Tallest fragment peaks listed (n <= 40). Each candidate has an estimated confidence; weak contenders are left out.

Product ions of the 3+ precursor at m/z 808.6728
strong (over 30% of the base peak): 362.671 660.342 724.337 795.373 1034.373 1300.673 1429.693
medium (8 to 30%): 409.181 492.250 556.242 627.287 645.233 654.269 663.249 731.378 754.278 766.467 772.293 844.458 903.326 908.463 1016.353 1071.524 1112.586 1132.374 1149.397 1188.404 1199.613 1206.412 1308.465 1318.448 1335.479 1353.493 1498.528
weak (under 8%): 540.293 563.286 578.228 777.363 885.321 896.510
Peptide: QYNLDNMMDGFYIAPAFM(ox)DK + an aluminium ion in place of three protons (+23.958 Da) (site open) - probable
Assignments:
mz,ion
362.671,y(6) 2+
409.181,y(3)
492.250,y(4)-CH4SO
556.242,y(4)
563.286,y(5)-CH4SO
578.228,internal-PAFM(ox)D
627.287,y(5)
660.342,y(6)-CH4SO
724.337,y(6)
731.378,y(7)-CH4SO
754.278,b(6)-H2O
772.293,b(6)
777.363,y(7)-H2O
795.373,y(7)
844.458,y(8)-CH4SO
885.321,b(7)-H2O
903.326,b(7)
908.463,y(8)
1016.353,b(8)-H2O
1034.373,b(8)
1071.524,y(9)
1132.374,b(9)-NH3
1149.397,b(9)
1188.404,b(10)-H2O
1206.412,b(10)
1335.479,b(11)-H2O
1353.493,b(11)
1498.528,b(12)-H2O

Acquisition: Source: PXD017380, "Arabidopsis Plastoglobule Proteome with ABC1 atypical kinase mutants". The sample was obtained from Arabidopsis thaliana. Recorded for this sample: strain: Col-0; time: 2.5 weeks growth; medium: soil, 16 hour photoperiod. Proteins were subjected to digestion with trypsin. Data acquired on Q Exactive.